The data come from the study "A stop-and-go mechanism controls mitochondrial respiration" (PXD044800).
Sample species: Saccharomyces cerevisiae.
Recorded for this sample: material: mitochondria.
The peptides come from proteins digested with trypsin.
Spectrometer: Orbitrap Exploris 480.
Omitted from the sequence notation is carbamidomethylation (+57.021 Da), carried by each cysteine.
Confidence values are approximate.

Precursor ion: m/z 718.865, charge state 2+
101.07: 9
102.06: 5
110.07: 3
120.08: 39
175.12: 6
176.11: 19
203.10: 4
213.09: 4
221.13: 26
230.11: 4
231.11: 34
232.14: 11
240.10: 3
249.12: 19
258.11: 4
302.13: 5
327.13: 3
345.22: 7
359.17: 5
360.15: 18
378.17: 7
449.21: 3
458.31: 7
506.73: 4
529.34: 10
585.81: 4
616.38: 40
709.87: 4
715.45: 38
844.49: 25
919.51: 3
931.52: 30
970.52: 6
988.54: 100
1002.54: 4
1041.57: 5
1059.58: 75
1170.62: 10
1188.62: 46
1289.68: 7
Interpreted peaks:
101.07: a1+
102.06: E immonium
110.07: H immonium
120.08: F immonium
230.11: a2+
240.10: b2-H2O+
258.11: b2+
506.73: b8-H2O++
709.87: precursor-H2O++
919.51: y7+
1002.54: y8-CH4SO+
Leading candidate: QEIM[Oxidation]EFVHFLK [about even, 50%]; else QTESFVEATVLGR [less likely, 5%]; else something else [about even, 45%]
The evidence is split between these peptides.
Precursor neutral mass: 1435.715 Da